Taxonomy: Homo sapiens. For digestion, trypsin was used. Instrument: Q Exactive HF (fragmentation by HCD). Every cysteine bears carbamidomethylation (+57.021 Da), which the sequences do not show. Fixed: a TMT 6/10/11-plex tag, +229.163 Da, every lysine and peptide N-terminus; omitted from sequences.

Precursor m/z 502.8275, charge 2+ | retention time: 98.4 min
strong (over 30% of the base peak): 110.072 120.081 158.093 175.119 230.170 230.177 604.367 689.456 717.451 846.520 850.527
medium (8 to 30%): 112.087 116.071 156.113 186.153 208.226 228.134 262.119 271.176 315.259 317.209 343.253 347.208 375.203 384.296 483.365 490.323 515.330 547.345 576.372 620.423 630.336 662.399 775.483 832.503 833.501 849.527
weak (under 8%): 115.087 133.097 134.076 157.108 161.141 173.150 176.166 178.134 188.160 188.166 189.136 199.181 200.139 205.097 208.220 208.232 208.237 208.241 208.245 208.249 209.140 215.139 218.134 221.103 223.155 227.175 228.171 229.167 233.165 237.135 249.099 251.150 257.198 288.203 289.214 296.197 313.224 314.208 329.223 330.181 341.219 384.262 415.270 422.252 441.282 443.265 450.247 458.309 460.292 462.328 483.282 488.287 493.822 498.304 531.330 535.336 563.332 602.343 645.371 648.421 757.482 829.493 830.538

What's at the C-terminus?
Arginine, i.e. R.

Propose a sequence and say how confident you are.
  LFGGLLR [very high]

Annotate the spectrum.
b4 (604.367); y1 (175.119); cleaved tag (230.170); a5 (689.456); b5 (717.451); imm. F (120.081); y1-17 (158.093); y6 (662.399); b1 (343.253); y2-17 (271.176); b3 (547.345); FGG internal (262.119); a1 (315.259); GGL internal (228.134); y5 (515.330); b2 (490.323); a4 (576.372); imm. R-17 (112.087); FGGL internal (375.203); y6-17 (645.371); GGLL internal (341.219); y5-17 (498.304); y2 (288.203); y1-18 (157.108); y4 (458.309); a2 (462.328); p-18^2+ (493.822); b6 (830.538); y4-17 (441.282); y3-17 (384.262)